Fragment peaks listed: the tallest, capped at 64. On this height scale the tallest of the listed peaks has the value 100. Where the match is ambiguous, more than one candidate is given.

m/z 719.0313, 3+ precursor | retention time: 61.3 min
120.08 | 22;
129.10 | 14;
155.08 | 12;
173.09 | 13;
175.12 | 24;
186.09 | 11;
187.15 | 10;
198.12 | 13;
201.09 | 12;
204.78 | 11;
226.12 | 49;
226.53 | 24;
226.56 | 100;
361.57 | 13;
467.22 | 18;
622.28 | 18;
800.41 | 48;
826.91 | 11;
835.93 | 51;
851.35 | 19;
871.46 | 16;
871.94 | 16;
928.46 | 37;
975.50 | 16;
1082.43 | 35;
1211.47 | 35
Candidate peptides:
#1 EAVNAAYETTLAQGLRYER, probability 0.90
Mods: none
Elemental formula: C93H147N27O32
Calculated monoisotopic mass: 2154.0705 Da
Bonds covered: 6 of 18
Peak assignments: {"175.12": "y1", "467.22": "y3", "800.41": "y13^2", "835.93": "y14^2", "928.46": "y16^2", "201.09": "b2", "975.50": "y8-NH3", "826.91": "y14-H2O^2", "173.09": "a2"}

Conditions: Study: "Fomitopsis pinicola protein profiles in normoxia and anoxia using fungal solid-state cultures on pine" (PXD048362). This sample is of Fomitopsis pinicola origin. Peptides were generated by digestion with trypsin. The peptides were measured on Orbitrap Exploris 480.